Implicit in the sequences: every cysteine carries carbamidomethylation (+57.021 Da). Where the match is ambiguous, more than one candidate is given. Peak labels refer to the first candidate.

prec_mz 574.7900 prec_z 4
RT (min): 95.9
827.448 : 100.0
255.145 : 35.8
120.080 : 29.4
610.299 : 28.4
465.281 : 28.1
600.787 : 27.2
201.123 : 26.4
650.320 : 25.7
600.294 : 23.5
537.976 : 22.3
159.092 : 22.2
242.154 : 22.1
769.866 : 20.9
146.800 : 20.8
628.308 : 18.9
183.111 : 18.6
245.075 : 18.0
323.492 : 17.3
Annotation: 255.145: y2 +HV; 465.281: y4 +PL; 827.448: y7 +PQH; 600.294: y10++ +DEQ; 628.308: b6; 769.866: y13-NH3++; 610.299: b6-H2O; 183.111: int(LS-H2O); 201.123: int(LS); 245.075: int(DE); 159.092: imm. W
Interpretation: WSGPLSLQEVDEQPQHPLHV (probable, 90%)
Mods: none
Taxon: Homo sapiens
Cleavage: one end was not made by the enzyme
Residues the ladder does not order: W1-S6, L7-V10, D11-Q13, P14-H16, P17-L18, H19-V20

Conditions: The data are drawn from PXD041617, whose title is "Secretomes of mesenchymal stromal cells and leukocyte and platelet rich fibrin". This sample is of Homo sapiens origin. Digestion enzyme: trypsin. Precursors were fragmented using HCD; instrument: LTQ Orbitrap Elite.